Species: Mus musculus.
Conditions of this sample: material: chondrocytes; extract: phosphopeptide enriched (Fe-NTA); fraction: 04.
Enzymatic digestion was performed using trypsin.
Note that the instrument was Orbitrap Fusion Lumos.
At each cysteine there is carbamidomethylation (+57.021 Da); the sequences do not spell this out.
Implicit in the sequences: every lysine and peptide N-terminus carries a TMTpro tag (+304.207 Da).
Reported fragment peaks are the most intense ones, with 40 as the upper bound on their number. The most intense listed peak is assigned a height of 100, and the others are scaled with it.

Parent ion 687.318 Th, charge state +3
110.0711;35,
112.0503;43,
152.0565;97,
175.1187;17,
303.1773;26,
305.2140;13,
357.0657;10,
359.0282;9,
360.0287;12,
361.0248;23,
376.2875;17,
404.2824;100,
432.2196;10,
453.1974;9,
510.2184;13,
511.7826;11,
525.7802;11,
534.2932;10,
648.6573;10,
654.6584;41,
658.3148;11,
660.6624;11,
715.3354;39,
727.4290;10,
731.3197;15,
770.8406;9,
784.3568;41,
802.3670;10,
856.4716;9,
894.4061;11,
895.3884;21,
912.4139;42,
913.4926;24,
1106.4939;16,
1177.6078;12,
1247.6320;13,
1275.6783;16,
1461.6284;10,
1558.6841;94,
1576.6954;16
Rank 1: VPPEEGHQS[Phospho]GPEEQR, probability 0.99
Modifications: phosphorylation on S9 | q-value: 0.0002 | From protein: Capping protein-inhibiting regulator of actin dynamics (Cracd, Q5PR69) | Taxon: Mus musculus | Order taken from the database: P2-E4, Q8-S9, P11-E12
Interpreted peaks:
- 110.07: H immonium
- 175.12: y1
- 303.18: y2
- 305.21: intact tag
- 376.29: a1
- 404.28: b1
- 432.22: y3
- 453.20: int. PPEE
- 510.22: int. PPEEG
- 525.78: b7²⁺
- 654.66: precursor-H3PO4³⁺
- 658.31: y5
- 715.34: y6
- 727.43: b4
- 731.32: y13-H3PO4²⁺
- 784.36: y7-H3PO4
- 856.47: b5
- 912.41: y8-H3PO4
- 913.49: b6
- 1106.49: y10-H3PO4
- 1247.63: b9-H3PO4
- 1461.63: y13-H3PO4
- 1558.68: y14-H3PO4